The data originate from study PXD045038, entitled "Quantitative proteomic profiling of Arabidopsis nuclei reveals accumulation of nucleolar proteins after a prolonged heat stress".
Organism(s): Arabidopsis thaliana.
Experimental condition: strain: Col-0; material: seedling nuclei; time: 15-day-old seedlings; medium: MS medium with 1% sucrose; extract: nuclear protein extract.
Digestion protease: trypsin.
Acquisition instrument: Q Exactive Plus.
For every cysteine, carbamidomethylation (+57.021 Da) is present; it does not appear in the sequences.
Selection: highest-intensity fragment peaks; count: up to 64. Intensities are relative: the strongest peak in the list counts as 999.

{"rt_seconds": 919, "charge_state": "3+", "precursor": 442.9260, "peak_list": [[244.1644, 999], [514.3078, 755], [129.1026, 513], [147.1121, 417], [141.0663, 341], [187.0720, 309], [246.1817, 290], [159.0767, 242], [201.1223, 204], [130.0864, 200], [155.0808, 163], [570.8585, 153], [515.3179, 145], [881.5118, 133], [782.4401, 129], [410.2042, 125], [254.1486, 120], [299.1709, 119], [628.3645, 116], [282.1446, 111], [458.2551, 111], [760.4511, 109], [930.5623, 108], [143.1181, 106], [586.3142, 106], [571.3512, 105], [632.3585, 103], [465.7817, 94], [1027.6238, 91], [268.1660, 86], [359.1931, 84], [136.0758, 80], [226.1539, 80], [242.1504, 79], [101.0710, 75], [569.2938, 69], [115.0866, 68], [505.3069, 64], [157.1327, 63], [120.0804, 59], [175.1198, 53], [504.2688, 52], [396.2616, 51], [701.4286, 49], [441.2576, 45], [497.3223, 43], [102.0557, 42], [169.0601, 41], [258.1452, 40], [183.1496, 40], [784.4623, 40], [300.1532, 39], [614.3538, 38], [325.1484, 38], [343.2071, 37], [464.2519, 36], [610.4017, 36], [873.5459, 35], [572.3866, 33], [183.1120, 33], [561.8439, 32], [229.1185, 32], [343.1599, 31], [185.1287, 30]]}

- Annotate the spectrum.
  m/z 147.1121: y1 +K
m/z 246.1817: y2 +V
m/z 504.2688: y4 +EE
m/z 632.3585: y5 +K
m/z 760.4511: y6 +K
m/z 873.5459: y7 +L
m/z 930.5623: y8 +G
m/z 465.7817: y8++
m/z 1027.6238: y9 +P
m/z 514.3078: y9++
m/z 343.2071: y9+++
m/z 570.8585: y10++ +L
m/z 628.3645: y11++ +D
m/z 187.0720: b2 +AD
m/z 300.1532: b3 +L
m/z 129.1026: y1-H2O
m/z 130.0864: y1-NH3
m/z 614.3538: y5-H2O
m/z 505.3069: y9-H2O++
m/z 561.8439: y10-H2O++
m/z 169.0601: b2-H2O
m/z 282.1446: b3-H2O
m/z 159.0767: a2
m/z 155.0808: internal PG
m/z 201.1223: internal DL-CO
m/z 229.1185: internal DL
m/z 258.1452: internal KE
m/z 268.1660: internal LPG
m/z 396.2616: internal PGLK
m/z 102.0557: immonium E

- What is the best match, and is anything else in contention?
  ADLPGLKKEEVK
Probability correct: 99%